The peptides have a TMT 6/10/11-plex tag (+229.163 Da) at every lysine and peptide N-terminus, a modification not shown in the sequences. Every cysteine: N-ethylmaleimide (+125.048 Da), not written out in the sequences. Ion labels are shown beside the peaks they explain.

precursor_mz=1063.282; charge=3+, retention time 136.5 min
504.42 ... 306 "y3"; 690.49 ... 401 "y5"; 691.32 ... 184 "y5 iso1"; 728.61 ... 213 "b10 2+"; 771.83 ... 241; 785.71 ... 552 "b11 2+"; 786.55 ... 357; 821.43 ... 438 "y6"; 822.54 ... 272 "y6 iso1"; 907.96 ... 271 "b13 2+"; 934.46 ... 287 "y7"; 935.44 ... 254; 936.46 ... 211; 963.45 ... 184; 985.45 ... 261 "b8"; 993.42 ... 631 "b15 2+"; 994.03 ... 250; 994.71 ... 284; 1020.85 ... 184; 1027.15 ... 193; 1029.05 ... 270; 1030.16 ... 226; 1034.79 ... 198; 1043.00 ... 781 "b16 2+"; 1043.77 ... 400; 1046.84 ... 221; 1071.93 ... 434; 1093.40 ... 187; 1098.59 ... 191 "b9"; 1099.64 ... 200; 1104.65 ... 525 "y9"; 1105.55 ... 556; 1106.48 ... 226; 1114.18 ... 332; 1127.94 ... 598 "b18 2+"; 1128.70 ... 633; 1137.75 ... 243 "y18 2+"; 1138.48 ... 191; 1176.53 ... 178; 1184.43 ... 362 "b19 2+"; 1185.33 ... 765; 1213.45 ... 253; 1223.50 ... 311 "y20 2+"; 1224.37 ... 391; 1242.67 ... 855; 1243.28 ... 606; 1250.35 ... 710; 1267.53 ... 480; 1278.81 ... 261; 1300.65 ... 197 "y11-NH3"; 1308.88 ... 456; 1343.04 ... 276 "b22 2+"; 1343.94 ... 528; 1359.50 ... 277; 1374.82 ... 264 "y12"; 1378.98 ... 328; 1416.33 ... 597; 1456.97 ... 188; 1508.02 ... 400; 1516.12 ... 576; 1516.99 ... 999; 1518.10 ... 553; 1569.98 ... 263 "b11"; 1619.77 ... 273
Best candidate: ELTGLGNALKNPFGNVGLLMGEAGK
Match confidence: 99%
Close rivals: none close
Intensity explained: 33% | Cleavages seen: 13 of 24 | From protein: Very long-chain specific acyl-CoA dehydrogenase, mitochondrial (Acadvl, P50544) | Location: 484-508 | Protein's organism: Mus musculus

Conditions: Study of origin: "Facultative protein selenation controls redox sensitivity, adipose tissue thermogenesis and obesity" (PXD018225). Species of origin: Mus musculus. Protease: trypsin. Measured on LTQ Orbitrap Velos (CID). MS2 resolution: low (0.5 m/z tolerance).